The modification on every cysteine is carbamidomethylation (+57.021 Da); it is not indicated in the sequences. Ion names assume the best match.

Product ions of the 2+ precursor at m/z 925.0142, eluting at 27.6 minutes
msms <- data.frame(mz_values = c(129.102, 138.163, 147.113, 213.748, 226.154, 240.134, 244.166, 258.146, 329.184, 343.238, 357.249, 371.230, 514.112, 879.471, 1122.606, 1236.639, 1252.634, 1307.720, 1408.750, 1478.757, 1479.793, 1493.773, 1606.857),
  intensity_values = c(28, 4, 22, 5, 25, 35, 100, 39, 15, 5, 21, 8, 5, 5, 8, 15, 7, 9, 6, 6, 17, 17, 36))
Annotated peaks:
| m/z | ion |
|---|---|
| 129.10 | y1-H2O |
| 147.11 | y1 |
| 226.15 | y2-H2O |
| 240.13 | b3-H2O |
| 244.17 | y2 |
| 258.15 | b3 |
| 343.24 | a4 |
| 357.25 | y3 |
| 371.23 | b4 |
| 1122.61 | b11 |
Possible identities:
#1 GSIIATGQKEHEQILPK - 0.90
Chemical formula: C81H137N23O26
Mass error: +1.8 ppm
Intensity explained: 66%
Cleavages seen: 6 of 16
Residues the ladder does not order: G1-I3, A5-H11, E12-I14

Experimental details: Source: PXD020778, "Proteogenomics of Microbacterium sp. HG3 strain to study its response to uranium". The material is from Microbacterium sp. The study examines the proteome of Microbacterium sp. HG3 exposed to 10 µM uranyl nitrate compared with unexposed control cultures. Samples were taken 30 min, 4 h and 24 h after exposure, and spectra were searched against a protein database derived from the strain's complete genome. Experimental condition: strain: HG3. Digestion enzyme: trypsin. For these measurements the instrument was Q Exactive HF.